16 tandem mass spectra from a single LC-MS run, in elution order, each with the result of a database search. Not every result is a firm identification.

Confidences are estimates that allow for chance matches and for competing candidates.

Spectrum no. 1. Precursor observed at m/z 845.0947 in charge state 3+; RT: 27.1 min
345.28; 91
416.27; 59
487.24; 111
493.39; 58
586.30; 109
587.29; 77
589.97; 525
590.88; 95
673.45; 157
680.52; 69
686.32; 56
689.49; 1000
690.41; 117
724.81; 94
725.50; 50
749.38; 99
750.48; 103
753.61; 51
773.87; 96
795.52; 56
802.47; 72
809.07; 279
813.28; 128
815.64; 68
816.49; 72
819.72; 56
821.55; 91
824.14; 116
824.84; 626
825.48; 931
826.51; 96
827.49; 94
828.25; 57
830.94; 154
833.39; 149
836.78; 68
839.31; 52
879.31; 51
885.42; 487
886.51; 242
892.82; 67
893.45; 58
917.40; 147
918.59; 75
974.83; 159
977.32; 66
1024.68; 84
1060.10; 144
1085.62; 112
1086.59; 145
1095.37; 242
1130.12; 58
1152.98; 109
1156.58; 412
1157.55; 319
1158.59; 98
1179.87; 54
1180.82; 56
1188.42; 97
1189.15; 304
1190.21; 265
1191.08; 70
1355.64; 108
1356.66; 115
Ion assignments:
749.38 → y7
917.40 → y9
1085.62 → y11
1156.58 → y12
824.84 → y18^2+
974.83 → y21^2+
1095.37 → y24^2+
345.28 → b1
416.27 → b2
487.24 → b3
586.30 → b4
673.45 → b5
885.42 → b7
689.49 → b13^2+
724.81 → b14^2+
809.07 → b16^2+
892.82 → b18^2+
802.47 → y8-H2O
680.52 → b13-H2O^2+
839.31 → precursor-H2O^3+
886.51 → b7 iso1
918.59 → y9 iso1
1157.55 → y12 iso1
Best candidate: [TMT6plex]-DAAVSPDLGAGGDAPAPAPAPAHTR and a sodium ion in place of a proton (+21.982 Da), position not fixed by the fragments
P(correct): 40%

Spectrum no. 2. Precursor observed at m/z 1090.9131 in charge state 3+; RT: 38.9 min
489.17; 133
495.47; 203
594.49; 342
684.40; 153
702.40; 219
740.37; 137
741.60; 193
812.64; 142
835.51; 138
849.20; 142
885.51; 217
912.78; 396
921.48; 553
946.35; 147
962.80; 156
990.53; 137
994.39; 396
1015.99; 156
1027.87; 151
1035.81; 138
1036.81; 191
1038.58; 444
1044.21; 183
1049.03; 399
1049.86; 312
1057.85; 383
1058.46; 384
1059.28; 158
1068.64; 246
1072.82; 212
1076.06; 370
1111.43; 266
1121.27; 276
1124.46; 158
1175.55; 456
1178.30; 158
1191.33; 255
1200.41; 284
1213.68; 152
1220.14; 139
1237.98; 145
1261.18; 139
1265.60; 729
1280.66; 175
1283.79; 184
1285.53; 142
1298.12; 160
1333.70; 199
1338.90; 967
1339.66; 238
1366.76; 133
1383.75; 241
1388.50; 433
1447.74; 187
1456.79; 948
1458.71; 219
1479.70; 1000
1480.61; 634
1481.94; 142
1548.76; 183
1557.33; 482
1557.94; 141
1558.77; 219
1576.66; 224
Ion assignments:
921.48 → y7
1283.79 → y10
1265.60 → y19^2+
1338.90 → y20^2+
1388.50 → y21^2+
1456.79 → y22^2+
495.47 → b2
594.49 → b3
741.60 → b4
1038.58 → b7
812.64 → b10^2+
912.78 → b12^2+
994.39 → b13^2+
1076.06 → b14^2+
1111.43 → b15^2+
1175.55 → b16^2+
Best candidate: [TMT6plex]-QHVFPAEK[TMT6plex]EVAEYYAQSGNSAEK[TMT6plex] via the M+1 peak
P(correct): 98%
PTMs: a TMT 6/10/11-plex tag on the N-terminus, a TMT 6/10/11-plex tag on K8 and a TMT 6/10/11-plex tag on K23; Stretches of unproven order: P5-E7, K8-V10, A11-E12, S17-K23

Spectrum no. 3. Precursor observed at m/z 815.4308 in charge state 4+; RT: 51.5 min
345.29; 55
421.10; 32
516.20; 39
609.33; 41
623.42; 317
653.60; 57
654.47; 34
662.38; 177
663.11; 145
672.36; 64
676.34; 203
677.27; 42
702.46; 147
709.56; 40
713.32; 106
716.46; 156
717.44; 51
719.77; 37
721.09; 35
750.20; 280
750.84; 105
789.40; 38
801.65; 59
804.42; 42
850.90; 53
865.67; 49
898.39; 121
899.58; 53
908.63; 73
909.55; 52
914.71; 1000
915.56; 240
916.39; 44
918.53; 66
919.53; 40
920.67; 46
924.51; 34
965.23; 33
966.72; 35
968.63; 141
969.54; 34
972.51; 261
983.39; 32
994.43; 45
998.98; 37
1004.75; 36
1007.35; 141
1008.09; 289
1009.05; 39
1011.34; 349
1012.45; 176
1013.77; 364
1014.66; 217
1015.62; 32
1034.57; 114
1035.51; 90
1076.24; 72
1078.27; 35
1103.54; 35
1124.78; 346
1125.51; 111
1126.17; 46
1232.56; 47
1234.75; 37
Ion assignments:
709.56 → y4
662.38 → y7^2+
914.71 → y11^2+
1007.35 → y12^2+
1076.24 → y13^2+
1124.78 → y14^2+
750.20 → y14^3+
972.51 → y22^3+
345.29 → b1
516.20 → b3
898.39 → b8
1011.34 → b9
623.42 → b11^2+
716.46 → b12^2+
968.63 → b16^2+
994.43 → b9-NH3
899.58 → b8 iso1
1012.45 → b9 iso1
Best candidate: [TMT6plex]-N[Deamidated]GNPNGGGLPHWPEYDQK[TMT6plex]EGYLK[TMT6plex]
P(correct): 80%
Alternatives: [TMT6plex]-NGN[Deamidated]PNGGGLPHWPEYDQK[TMT6plex]EGYLK[TMT6plex] [10%]; [TMT6plex]-NGNPN[Deamidated]GGGLPHWPEYDQK[TMT6plex]EGYLK[TMT6plex] [10%]
The site of the modification is ambiguous.

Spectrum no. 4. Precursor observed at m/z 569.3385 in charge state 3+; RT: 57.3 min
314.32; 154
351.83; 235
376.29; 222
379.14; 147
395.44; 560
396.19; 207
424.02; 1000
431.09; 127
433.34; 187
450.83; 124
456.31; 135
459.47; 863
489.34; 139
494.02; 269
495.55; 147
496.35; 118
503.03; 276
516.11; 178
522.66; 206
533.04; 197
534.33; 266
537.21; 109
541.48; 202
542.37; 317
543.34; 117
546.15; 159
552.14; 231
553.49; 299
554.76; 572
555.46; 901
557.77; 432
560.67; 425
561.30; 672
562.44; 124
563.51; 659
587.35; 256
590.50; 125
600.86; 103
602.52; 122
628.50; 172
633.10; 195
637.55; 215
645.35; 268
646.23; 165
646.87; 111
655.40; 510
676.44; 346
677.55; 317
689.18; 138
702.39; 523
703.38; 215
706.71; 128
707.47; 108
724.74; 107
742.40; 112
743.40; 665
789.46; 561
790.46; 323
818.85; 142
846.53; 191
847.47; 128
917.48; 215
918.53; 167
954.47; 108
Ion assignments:
376.29 → y1
433.34 → y2
534.33 → y3
645.35 → y4
702.39 → y5
351.83 → y5^2+
395.44 → y6^2+
676.44 → b4
846.53 → b6
424.02 → b6^2+
503.03 → b8^2+
459.47 → b7^2+ or y8^2+
789.46 → y6 or b5
917.48 → y8 or b7
703.38 → y5 iso1
847.47 → b6 iso1
Best candidate: [TMT6plex]-SVFILGASGE[Dehydrated]TGK[TMT6plex]
P(correct): 70%
Alternatives: [TMT6plex]-SVFILGASGET[Dehydrated]GK[TMT6plex] [15%]
The site of the modification is ambiguous.

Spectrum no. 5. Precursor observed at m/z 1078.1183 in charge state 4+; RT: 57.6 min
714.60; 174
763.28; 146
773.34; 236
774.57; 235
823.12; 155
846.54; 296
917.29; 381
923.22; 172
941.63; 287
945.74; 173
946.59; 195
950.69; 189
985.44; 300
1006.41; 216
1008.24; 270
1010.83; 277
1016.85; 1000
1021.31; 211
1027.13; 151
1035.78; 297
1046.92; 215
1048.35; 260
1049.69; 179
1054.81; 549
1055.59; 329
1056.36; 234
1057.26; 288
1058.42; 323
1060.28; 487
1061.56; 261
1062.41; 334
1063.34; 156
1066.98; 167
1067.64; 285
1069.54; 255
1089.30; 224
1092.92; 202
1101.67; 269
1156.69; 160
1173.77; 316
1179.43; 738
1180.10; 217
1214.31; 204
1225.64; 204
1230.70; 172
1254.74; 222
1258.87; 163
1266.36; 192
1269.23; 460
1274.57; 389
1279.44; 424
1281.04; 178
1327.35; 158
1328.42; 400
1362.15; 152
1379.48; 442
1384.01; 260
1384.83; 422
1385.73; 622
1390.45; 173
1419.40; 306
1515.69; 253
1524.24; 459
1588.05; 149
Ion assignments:
714.60 → y12^2+
1054.81 → y16^2+
1269.23 → y18^2+
1524.24 → y23^2+
1179.43 → y28^3+
773.34 → b5
1214.31 → b19^2+
1274.57 → b29^3+
941.63 → b7 or y14^2+
Best candidate: [TMT6plex]-SQTLNPASFSPLATQAK[TMT6plex]PEK[TMT6plex]PSTLQRPQETVIR via the M+1 peak
P(correct): 40%

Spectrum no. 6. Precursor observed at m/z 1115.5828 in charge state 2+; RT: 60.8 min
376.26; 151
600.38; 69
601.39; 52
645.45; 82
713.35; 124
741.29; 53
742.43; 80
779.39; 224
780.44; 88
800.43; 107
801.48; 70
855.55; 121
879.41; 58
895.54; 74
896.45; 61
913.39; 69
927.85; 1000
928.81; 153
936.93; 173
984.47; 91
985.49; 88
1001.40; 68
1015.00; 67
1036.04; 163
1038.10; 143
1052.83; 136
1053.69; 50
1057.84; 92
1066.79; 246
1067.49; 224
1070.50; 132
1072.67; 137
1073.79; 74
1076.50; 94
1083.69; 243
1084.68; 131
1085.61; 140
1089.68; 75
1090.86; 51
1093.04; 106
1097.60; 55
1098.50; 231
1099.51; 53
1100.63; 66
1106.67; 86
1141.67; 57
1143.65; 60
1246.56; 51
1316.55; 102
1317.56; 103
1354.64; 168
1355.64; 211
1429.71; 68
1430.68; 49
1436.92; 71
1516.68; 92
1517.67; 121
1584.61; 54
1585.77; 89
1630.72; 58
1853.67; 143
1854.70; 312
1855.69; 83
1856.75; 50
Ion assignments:
376.26 → y1
645.45 → y4
1316.55 → y9
1429.71 → y10
1516.68 → y11
600.38 → b3
713.35 → b4
800.43 → b5
913.39 → b6
984.47 → b7
1584.61 → b11
1853.67 → b14
927.85 → b14^2+
1098.50 → y7-H2O
895.54 → b6-H2O
1085.61 → a8
1317.56 → y9 iso1
1430.68 → y10 iso1
Best candidate: [TMT6plex]-AC[Nethylmaleimide]ALSIAESC[Nethylmaleimide]RPGDK[TMT6plex] via the M+1 peak
P(correct): 99%
PTMs: a TMT 6/10/11-plex tag on the N-terminus, N-ethylmaleimide on C2, N-ethylmaleimide on C10 and a TMT 6/10/11-plex tag on K15; Stretches of unproven order: A1-A3, E8-R11, P12-D14

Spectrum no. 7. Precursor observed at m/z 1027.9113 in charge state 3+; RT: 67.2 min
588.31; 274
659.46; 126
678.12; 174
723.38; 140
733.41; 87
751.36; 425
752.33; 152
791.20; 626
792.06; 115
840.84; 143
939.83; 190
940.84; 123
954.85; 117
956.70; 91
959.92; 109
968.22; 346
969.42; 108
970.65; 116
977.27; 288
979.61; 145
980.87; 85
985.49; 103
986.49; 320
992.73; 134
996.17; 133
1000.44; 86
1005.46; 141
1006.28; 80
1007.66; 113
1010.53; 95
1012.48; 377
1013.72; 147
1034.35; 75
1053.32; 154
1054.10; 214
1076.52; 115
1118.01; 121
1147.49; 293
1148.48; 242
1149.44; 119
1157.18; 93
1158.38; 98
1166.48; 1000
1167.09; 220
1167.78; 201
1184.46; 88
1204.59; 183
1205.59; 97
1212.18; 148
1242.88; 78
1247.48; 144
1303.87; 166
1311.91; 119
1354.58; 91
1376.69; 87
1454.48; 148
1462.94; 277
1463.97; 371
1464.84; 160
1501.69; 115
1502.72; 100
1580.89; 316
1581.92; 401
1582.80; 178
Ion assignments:
659.46 → y4
1580.89 → y13
791.20 → y13^2+
939.83 → y16^2+
968.22 → y17^2+
1053.32 → y19^2+
1166.48 → y21^2+
1311.91 → y23^2+
1376.69 → y24^2+
588.31 → b3
1034.35 → b7
1147.49 → b8
1204.59 → b9
1501.69 → b12
1212.18 → b21^2+
723.38 → a4
733.41 → b4-H2O or y12-H2O^2+
751.36 → b4 or b12^2+
985.49 → y7 or b17^2+
1148.48 → b8 iso1
1205.59 → b9 iso1
1502.72 → b12 iso1
Best candidate: [TMT6plex]-TEQYPEGLGPTVPELGAQGIRPVSK[TMT6plex]
P(correct): 99%
PTMs: a TMT 6/10/11-plex tag on the N-terminus and a TMT 6/10/11-plex tag on K25; Precursor error: +6.8 ppm; Termini: one end was not made by the enzyme; Stretches of unproven order: P5-E6, P10-V12, P13-R21, P22-K25

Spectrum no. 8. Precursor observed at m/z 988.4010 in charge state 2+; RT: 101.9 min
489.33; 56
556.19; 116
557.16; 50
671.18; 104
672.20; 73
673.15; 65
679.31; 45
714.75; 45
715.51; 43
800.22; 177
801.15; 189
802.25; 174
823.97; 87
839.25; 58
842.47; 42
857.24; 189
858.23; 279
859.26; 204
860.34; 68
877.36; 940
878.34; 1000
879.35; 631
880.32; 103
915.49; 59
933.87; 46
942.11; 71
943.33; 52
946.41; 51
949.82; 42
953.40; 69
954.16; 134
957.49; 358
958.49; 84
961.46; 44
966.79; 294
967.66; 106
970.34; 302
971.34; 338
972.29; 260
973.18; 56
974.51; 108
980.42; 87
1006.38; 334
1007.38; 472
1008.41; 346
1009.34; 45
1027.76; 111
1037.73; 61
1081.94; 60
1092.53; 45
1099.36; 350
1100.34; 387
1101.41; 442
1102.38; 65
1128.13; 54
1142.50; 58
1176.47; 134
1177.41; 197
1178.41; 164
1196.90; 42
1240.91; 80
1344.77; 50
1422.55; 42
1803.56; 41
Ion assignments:
679.31 → y4
877.36 → y6
1006.38 → y7
1176.47 → y9
556.19 → b3
671.18 → b4
800.22 → b5
857.24 → b6
970.34 → b7
1099.36 → b8
839.25 → b6-H2O
557.16 → b3 iso1
Best candidate: C[Nethylmaleimide]C[Nethylmaleimide]VDEGLEPTC[Nethylmaleimide]FER
P(correct): 99%
PTMs: N-ethylmaleimide on C1, N-ethylmaleimide on C2 and N-ethylmaleimide on C11; Precursor error: +3.9 ppm; Stretches of unproven order: C1-V3, P9-T10, C11-R14

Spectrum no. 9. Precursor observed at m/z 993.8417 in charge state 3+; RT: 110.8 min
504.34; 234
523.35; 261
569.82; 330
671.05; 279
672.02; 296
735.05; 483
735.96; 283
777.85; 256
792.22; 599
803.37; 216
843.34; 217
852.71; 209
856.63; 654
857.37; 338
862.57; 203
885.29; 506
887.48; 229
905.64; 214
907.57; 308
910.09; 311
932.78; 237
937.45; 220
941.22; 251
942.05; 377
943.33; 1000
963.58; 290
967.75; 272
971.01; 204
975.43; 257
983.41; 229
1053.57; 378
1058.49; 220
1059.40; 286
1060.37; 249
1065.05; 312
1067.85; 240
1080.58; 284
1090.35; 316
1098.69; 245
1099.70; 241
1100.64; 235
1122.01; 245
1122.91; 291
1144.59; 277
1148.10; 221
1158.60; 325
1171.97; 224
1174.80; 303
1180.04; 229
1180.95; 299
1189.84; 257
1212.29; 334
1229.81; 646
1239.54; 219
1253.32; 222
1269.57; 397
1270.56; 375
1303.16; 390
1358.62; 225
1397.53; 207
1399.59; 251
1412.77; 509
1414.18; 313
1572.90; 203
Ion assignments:
523.35 → y2
852.71 → y5
1098.69 → y7
1397.53 → y10
887.48 → b7
792.22 → b13^2+
856.63 → b14^2+
885.29 → b15^2+
1122.01 → b19^2+
1171.97 → b20^2+
1080.58 → y7-H2O
Best candidate: [TMT6plex]-TVLSAN[Deamidated]ADHMAQIEGLMDDVDFK[TMT6plex]
P(correct): 60%
Alternatives: [TMT6plex]-TVLSANADHMAQ[Deamidated]IEGLMDDVDFK[TMT6plex] [25%]
The site of the modification is ambiguous.

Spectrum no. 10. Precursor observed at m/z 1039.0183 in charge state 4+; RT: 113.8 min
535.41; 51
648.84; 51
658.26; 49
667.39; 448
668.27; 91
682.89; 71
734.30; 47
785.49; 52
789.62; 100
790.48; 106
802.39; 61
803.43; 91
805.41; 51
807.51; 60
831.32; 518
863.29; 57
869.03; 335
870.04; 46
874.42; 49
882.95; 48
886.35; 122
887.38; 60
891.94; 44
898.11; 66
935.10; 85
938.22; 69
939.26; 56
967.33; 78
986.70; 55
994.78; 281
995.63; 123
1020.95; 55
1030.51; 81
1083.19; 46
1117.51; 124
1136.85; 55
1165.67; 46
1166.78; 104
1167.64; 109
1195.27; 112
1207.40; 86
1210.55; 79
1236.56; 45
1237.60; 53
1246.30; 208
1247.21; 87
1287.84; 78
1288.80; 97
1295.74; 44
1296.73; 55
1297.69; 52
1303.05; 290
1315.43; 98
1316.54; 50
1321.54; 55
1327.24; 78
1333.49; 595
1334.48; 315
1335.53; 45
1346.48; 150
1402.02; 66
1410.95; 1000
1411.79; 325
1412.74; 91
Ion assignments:
535.41 → y5
734.30 → y8
805.41 → y9
1236.56 → y14
1333.49 → y15
667.39 → y15^2+
785.49 → b4
886.35 → b5
994.78 → b13^2+
1246.30 → b17^2+
1303.05 → b18^2+
1346.48 → b19^2+
1410.95 → b20^2+
887.38 → b5 iso1
1334.48 → y15 iso1
Best candidate: [TMT6plex]-QQWITPFTNGDK[TMT6plex]IGC[Nethylmaleimide]FALSEPGN[Deamidated]GSDAGAASTTAR
P(correct): 80%

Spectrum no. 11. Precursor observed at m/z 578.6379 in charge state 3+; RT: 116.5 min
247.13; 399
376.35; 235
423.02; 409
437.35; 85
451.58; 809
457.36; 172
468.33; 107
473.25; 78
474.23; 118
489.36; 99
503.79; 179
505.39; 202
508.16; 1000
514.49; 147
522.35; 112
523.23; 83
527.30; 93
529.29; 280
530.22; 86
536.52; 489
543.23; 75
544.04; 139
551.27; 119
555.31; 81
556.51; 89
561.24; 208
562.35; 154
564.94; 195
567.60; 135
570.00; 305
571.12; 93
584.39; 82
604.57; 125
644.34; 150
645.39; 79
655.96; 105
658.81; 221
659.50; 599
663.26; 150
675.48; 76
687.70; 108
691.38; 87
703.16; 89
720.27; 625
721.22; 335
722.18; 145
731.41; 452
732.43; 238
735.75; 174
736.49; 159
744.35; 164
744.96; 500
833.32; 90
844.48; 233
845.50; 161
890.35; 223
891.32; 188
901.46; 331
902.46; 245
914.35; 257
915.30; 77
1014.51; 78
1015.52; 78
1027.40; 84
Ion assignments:
247.13 → y2
663.26 → y6
720.27 → y7
833.32 → y8
890.35 → y9
527.30 → b3
731.41 → b5
844.48 → b6
901.46 → b7
451.58 → b7^2+
1014.51 → b8
508.16 → b8^2+
536.52 → b9^2+
658.81 → b11^2+
687.70 → b12^2+
744.35 → b13^2+
584.39 → b4 or b10-H2O^2+
721.22 → y7 iso1
732.43 → b5 iso1
845.50 → b6 iso1
902.46 → b7 iso1
Best candidate: [TMT6plex]-TPVGFIGLGNMGNPM
P(correct): 99%
PTMs: a TMT 6/10/11-plex tag on the N-terminus; Precursor error: +4.3 ppm; Termini: one end was not made by the enzyme; Stretches of unproven order: T1-V3, G4-F5, N10-M11, P14-M15

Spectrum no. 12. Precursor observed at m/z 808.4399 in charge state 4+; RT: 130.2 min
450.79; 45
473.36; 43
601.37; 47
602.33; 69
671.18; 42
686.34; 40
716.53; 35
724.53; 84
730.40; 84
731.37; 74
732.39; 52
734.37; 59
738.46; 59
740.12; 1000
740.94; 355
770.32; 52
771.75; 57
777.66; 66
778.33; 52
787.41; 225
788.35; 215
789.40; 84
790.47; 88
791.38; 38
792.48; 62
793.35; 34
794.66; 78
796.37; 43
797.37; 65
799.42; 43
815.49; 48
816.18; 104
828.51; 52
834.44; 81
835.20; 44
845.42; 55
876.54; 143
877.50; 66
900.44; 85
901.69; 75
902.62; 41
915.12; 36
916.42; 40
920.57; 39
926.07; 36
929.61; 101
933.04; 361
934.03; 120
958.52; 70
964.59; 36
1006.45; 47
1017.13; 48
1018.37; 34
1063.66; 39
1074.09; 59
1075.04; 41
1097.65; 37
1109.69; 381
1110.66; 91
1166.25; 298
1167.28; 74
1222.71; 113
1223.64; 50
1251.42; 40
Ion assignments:
601.37 → y3
730.40 → y4
787.41 → y5
900.44 → y6
740.12 → y12^2+
1063.66 → y17^2+
845.42 → b6
958.52 → b7
876.54 → b13^2+
933.04 → b14^2+
1017.13 → b16^2+
1074.09 → b17^2+
1109.69 → b18^2+
1166.25 → b19^2+
1222.71 → b20^2+
Best candidate: [TMT6plex]-AQDTAELFFEDVRLPANALLGEE[Dehydrated]NK[TMT6plex]
P(correct): 45%
Alternatives: [TMT6plex]-AQDTAELFFEDVRLPANALLGE[Dehydrated]ENK[TMT6plex] [40%]
The site of the modification is ambiguous.

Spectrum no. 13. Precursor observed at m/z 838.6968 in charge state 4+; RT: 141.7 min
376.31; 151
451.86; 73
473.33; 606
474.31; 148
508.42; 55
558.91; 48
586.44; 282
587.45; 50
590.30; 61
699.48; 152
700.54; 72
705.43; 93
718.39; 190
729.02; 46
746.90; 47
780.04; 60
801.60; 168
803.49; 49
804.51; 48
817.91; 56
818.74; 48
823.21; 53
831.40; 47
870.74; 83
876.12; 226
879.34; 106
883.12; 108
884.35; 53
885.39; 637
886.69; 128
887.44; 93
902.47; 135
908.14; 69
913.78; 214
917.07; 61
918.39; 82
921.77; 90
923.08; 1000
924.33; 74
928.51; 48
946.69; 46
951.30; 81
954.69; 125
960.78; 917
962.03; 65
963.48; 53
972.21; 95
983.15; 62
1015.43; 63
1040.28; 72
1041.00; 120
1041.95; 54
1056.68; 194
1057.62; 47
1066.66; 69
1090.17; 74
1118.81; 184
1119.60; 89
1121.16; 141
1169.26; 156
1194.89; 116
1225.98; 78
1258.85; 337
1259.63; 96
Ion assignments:
376.31 → y1
473.33 → y2
586.44 → y3
699.48 → y4
801.60 → y11^2+
883.12 → y12^2+
918.39 → y13^2+
983.15 → y14^2+
1041.00 → y15^2+
1090.17 → y16^2+
1118.81 → y17^2+
1169.26 → y18^2+
921.77 → y23^3+
590.30 → b4
718.39 → b6
831.40 → b7
902.47 → b8
1015.43 → b9
876.12 → b16^2+
1056.68 → b19^2+
1121.16 → b20^2+
1194.89 → b21^2+
1258.85 → b22^2+
946.69 → y6-H2O
972.21 → b18-H2O^2+
803.49 → a7
474.31 → y2 iso1
587.45 → y3 iso1
700.54 → y4 iso1
Best candidate: [TMT6plex]-SGTDGAIALTGVDEAYPLEEFQHLLPK[TMT6plex], carrying a sodium ion in place of a proton (+21.982 Da) at an undetermined site
P(correct): 90%

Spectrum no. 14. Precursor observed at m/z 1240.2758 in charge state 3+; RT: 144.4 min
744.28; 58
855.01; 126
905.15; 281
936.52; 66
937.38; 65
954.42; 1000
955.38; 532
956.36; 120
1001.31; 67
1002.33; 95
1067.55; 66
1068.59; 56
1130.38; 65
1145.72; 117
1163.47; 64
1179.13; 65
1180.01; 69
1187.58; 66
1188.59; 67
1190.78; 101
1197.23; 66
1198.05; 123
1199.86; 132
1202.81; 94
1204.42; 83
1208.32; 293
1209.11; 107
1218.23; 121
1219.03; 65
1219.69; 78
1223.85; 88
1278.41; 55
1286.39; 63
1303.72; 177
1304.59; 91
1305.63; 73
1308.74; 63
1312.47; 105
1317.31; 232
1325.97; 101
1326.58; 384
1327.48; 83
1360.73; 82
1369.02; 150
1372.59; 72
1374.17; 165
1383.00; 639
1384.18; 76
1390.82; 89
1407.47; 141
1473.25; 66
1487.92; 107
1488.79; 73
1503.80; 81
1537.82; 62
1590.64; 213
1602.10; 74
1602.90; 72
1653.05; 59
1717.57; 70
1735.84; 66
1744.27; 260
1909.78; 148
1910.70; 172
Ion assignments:
744.28 → y6
954.42 → y8
1067.55 → y9
1204.42 → y10
905.15 → y16^2+
1208.32 → y22^2+
1002.33 → b7
1188.59 → b8
1303.72 → b9
1390.82 → b10
1503.80 → b11
1909.78 → b15
1326.58 → b22^2+
1383.00 → b23^2+
1487.92 → b25^2+
1744.27 → b29^2+
936.52 → y8-H2O
1187.58 → y10-NH3
1372.59 → b10-H2O
1198.05 → b20-H2O^2+
1317.31 → b22-H2O^2+
955.38 → y8 iso1
1068.59 → y9 iso1
1304.59 → b9 iso1
1910.70 → b15 iso1
Best candidate: [TMT6plex]-GQVLFNNWDSIFSGDGGQFNTHIPIYSFDGR via the M+1 peak
P(correct): 60%
Alternatives: [TMT6plex]-GQVLFNNWDSIFSGDGGQFN[Deamidated]THIPIYSFDGR [20%]; [TMT6plex]-GQVLFNNWDSIFSGDGGQ[Deamidated]FNTHIPIYSFDGR [5%]
Either deamidation, or the instrument picked a heavier isotope.

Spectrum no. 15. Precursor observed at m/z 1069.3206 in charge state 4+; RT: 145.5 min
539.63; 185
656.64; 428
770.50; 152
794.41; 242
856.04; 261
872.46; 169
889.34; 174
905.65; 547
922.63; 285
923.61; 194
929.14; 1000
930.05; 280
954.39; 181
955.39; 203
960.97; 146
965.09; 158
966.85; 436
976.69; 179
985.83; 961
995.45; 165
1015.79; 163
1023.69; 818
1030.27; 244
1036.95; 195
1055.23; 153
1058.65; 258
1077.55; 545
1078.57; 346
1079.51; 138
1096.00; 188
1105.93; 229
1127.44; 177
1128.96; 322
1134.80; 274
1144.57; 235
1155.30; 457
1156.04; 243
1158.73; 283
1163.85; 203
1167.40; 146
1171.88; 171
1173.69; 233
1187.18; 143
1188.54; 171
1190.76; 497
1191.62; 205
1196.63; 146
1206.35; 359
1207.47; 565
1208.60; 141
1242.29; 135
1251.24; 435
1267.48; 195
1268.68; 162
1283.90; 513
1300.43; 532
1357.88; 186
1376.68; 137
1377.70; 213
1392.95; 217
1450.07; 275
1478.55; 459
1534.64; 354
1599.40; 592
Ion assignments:
1077.55 → y8
1206.35 → y9
1376.68 → y11
656.64 → b10^2+
1105.93 → b18^2+
1190.76 → b20^2+
1283.90 → b21^2+
1392.95 → b23^2+
1534.64 → b26^2+
1155.30 → b19^2+ or b8
1078.57 → y8 iso1
Best candidate: [TMT6plex]-K[TMT6plex]GSPAQAGGVPEEEEDGLVAWFALGIEPGAAEEFK[TMT6plex] via the M+1 peak
P(correct): 85%
Alternatives: [TMT6plex]-K[TMT6plex]GSPAQ[Deamidated]AGGVPEEEEDGLVAWFALGIEPGAAEEFK[TMT6plex] [5%]
Either deamidation, or the instrument picked a heavier isotope.
PTMs: a TMT 6/10/11-plex tag on the N-terminus, a TMT 6/10/11-plex tag on K1 and a TMT 6/10/11-plex tag on K35; Stretches of unproven order: K1-V10, P11-L18, V19-A20, F22-A23, G25-I26, P28-K35

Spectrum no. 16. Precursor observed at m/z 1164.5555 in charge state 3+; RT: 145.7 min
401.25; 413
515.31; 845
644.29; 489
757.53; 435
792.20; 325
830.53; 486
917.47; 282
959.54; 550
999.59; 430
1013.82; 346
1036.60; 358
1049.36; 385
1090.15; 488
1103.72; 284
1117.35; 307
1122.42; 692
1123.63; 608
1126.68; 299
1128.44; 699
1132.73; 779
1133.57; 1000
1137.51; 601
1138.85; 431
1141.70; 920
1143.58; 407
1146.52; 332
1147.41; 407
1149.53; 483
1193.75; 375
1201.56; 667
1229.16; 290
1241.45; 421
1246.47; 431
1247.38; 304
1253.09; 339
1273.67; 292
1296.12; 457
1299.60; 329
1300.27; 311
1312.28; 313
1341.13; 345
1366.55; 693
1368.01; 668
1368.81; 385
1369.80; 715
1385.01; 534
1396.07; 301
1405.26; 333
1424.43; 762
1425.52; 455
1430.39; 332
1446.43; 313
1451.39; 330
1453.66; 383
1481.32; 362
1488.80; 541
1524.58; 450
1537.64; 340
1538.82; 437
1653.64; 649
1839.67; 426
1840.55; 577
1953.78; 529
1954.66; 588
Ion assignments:
401.25 → y3
515.31 → y4
644.29 → y5
757.53 → y6
999.59 → y8
1128.44 → y9
1241.45 → y10
1369.80 → y12
1537.64 → y14
830.53 → b6
959.54 → b7
1122.42 → b8
1366.55 → b10
1453.66 → b11
1524.58 → b12
1653.64 → b13
1839.67 → b15
1953.78 → b16
1090.15 → b19^2+
1246.47 → b22^2+
1368.01 → b24^2+
1424.43 → b25^2+
1488.80 → b26^2+
1840.55 → b15 iso1
1954.66 → b16 iso1
Best candidate: [TMT6plex]-MAVDALEYDESAEDANPAGALEEILENPER via the M+1 peak
P(correct): 98%
PTMs: a TMT 6/10/11-plex tag on the N-terminus; Stretches of unproven order: M1-L6, D9-E10, D14-A15, P17-A18, E23-I24, P28-R30

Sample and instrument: Species: Mus musculus. Proteins were digested with trypsin. Instrument: LTQ Orbitrap Velos (fragmentation by CID). Fragments were measured at unit resolution, so match them within 0.5 m/z.